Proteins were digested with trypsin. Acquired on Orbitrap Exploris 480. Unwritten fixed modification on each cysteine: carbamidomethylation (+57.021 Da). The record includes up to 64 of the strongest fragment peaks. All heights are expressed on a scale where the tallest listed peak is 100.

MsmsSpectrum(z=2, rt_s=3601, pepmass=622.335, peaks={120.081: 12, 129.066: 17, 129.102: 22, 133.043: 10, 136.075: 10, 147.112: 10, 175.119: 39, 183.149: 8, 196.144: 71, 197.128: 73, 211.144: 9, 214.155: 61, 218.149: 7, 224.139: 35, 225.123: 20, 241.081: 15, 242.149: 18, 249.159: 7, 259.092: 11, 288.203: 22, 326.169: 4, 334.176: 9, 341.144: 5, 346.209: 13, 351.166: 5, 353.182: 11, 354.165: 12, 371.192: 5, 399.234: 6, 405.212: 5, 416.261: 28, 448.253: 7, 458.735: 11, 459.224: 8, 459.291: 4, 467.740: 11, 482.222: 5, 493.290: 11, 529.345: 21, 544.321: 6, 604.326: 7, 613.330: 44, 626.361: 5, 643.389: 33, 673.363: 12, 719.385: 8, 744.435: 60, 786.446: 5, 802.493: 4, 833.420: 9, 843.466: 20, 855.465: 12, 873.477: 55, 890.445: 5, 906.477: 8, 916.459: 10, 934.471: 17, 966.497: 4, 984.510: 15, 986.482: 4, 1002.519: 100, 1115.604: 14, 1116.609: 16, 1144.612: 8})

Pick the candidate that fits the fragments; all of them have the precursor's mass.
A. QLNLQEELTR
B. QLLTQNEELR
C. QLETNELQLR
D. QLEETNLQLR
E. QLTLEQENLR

D, QLEETNLQLR. Matching b and y ions: 4 for A, 5 for B, 9 for C, 11 for D and 5 for E.

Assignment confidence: 99%
Identified fragments:
  175.12 y1
  214.16 a2
  224.14 b2-18
  225.12 b2-17
  241.08 int(EE-18)
  242.15 b2
  259.09 int(EE)
  288.20 y2
  353.18 b3-18
  354.17 b3-17
  371.19 b3
  399.23 y3-17
  416.26 y3
  482.22 b4-18
  529.35 y4
  613.33 p-18(2+)
  626.36 y5-17
  643.39 y5
  744.44 y6
  855.47 y7-18
  873.48 y7
  984.51 y8-18
  1002.52 y8
  1115.60 y9
  1116.61 y9 iso1